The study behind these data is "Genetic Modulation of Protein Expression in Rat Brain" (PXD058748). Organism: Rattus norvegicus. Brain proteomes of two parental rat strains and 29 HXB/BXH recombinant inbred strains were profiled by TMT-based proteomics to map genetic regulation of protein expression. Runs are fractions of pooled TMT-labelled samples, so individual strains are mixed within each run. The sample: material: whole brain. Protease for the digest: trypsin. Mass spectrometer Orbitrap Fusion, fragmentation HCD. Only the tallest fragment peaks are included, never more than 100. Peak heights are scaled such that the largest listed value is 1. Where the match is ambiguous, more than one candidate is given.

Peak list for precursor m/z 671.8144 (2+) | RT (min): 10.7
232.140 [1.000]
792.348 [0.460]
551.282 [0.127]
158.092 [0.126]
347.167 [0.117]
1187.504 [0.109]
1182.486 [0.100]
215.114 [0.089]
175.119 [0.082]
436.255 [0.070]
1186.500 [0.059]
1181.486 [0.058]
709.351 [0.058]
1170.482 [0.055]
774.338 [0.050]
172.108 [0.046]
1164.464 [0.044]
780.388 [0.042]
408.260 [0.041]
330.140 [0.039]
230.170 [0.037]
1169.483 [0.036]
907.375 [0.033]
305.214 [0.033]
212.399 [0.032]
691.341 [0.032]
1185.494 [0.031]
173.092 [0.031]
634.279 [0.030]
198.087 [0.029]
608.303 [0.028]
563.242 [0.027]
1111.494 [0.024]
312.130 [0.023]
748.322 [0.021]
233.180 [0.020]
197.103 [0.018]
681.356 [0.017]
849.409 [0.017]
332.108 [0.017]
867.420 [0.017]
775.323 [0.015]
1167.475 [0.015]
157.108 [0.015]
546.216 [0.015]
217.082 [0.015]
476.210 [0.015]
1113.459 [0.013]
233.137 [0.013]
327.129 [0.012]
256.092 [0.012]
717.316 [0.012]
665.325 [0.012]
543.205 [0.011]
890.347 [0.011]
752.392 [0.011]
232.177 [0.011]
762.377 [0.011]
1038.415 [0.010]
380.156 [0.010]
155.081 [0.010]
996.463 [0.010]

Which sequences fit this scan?
(tmtpro)-MDGTASEDGR, firm

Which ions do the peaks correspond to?
y1: 175.119
y2: 232.140
y3: 347.167
y4: 476.210
y5: 563.242
y6: 634.279
y8: 792.348
y9: 907.375
b1: 436.255
b2: 551.282
b3: 608.303
b4: 709.351
b5: 780.388
b6: 867.420
b7: 996.463
b8: 1111.494
y1-H2O: 157.108
y1-NH3: 158.092
y2-NH3: 215.114
y3-NH3: 330.140
y5-NH3: 546.216
y7-H2O: 717.316
y8-H2O: 774.338
y8-NH3: 775.323
y9-NH3: 890.347
b4-H2O: 691.341
b5-H2O: 762.377
b6-H2O: 849.409
a1: 408.260
a4: 681.356
a5: 752.392
int(TA-H2O): 155.081
int(TA): 173.092
int(SE): 217.082
int(SED): 332.108
intact tag: 305.214

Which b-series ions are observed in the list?
b1, b2, b3, b4, b5, b6, b7 and b8.

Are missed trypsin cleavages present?
Count: 0.